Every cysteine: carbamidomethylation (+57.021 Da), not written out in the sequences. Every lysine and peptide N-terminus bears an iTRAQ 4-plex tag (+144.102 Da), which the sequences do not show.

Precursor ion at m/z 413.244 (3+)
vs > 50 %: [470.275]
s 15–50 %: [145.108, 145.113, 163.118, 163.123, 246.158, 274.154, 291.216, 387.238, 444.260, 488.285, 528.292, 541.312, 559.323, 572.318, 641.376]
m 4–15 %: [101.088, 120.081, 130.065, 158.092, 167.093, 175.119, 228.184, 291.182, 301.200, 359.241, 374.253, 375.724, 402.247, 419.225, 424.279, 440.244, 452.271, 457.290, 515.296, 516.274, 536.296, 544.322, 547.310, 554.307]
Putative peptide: KFGEEIAR (0.98)
Monoisotopic mass: 1236.7070 Da | Matched intensity: 33% | Bonds covered: 4 of 7 | Source protein: Programmed cell death 6-interacting protein (PDCD6IP, Q8WUM4) | Location: 269-276 | Species: Homo sapiens | Observed mass: 1236.710 Da | Stretches of unproven order: K1-E4
Peak annotations: 175.119 -> y1, 246.158 -> y2, 359.241 -> y3, 488.285 -> y4, 375.724 -> b4^2+, 440.244 -> b5^2+, 158.092 -> y1-NH3, 470.275 -> y4-H2O, 120.081 -> imm. F, 145.108 -> cleaved tag

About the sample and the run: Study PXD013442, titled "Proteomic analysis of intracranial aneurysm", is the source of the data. The sample was obtained from Homo sapiens. Sample details: material: brain vessel tissue; groups in itraq mix: control and three intracranial aneurysm subgroups (pooled). The proteins underwent trypsin digestion. Instrument: LTQ Orbitrap, HCD.